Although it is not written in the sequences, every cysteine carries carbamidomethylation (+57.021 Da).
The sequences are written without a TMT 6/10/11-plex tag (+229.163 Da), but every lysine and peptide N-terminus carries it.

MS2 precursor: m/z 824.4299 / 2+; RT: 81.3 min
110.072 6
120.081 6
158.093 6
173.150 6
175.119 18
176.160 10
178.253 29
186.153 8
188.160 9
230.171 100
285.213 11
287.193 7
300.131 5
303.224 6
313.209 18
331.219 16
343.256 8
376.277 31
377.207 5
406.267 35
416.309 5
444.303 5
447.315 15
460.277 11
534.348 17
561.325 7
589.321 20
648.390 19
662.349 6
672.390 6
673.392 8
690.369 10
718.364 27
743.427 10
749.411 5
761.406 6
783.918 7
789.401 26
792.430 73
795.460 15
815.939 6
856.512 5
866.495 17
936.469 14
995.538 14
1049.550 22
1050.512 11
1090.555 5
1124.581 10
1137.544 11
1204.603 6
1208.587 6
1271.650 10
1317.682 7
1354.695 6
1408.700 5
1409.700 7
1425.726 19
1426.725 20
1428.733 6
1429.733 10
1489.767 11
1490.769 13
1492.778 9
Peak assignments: 376.277 is y1, 447.315 is y2, 534.348 is y3, 648.390 is y4, 795.460 is y5, 866.495 is y6, 995.538 is y7, 1124.581 is y8, 1271.650 is y9, 377.207 is b1, 460.277 is b2-CH4SO, 589.321 is b3-CH4SO, 718.364 is b4-CH4SO, 789.401 is b5-CH4SO, 936.469 is b6-CH4SO, 1050.512 is b7-CH4SO, 1137.544 is b8-CH4SO, 1208.587 is b9-CH4SO, 792.430 is p-CH4SO++, 120.081 is F immonium, 230.171 is cleaved tag
Candidate sequences:
1. M(ox)FEEAFNSAK (0.99)
PTMs: oxidation on M1; Chemical formula: C68[13C]8H116N14[15N]2O22S; Theoretical neutral mass: 1646.8380 Da; Matched intensity: 52%; Backbone bonds with an ion: 9 of 9; Source protein: Ribonuclease J (rnj, B8FQY7); Residues: 212-221; Organism: Desulfitobacterium hafniense; Neutral mass: 1646.845 Da; Specificity: one end was not made by the enzyme

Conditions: In terms of species, the sample is from Desulfitobacterium hafniense DCB-2. Experimental condition: strain: DCB-2; material: cells; extract: OFF-Gel peptide fraction; fraction: 02. Protein cleavage by trypsin. Run on Orbitrap Fusion Lumos, fragmented with HCD.